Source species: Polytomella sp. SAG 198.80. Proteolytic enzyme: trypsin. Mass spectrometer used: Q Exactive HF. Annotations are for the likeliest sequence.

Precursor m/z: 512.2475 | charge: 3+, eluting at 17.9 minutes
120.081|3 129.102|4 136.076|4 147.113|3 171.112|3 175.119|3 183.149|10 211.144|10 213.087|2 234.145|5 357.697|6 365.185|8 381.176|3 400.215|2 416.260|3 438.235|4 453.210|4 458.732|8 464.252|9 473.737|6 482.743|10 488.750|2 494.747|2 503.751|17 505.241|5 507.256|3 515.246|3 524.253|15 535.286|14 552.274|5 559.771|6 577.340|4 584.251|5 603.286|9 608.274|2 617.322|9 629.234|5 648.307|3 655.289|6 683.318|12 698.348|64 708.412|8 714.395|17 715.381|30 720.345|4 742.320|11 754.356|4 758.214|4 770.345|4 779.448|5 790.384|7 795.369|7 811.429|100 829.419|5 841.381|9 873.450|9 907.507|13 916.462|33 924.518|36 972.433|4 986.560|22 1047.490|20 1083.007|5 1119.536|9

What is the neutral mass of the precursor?
1533.721 Da, i.e. (m/z − 1.00728) × 3.

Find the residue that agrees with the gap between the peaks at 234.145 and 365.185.
Observed difference: 131.040. Matching residue: methionine (M). Residue mass: 131.040.

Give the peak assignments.
y1 +K (147.113) | y2 +S (234.145) | y3 +M (365.185) | y4 +V (464.252) | y5 +I (577.340) | y6 +H (714.395) | y6^2+ (357.697) | y7 +D (829.419) | y8 +S (916.462) | y8^2+ (458.732) | y9 +M (1047.490) | y9^2+ (524.253) | y10^2+ +A (559.771) | y11^2+ +S (603.286) | y1-H2O (129.102) | y9-H2O^2+ (515.246) | b2-H2O (213.087) | internal SDHI (453.210)

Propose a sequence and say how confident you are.
ETVSAMSDHIVMSK (very high)

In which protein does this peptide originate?
Elongation factor Tu, chloroplastic (PPAR00522_LOCUS3207, A0A6U0UDS7, Polytomella parva), residues 568 to 581.

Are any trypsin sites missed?
There are none.

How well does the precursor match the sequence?
The error is +2.6 ppm, given a calculated m/z of 512.2462.

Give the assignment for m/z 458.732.
What appears at m/z 458.732 is y8^2+, namely the last 8 residues (SDHIVMSK), charge 2+.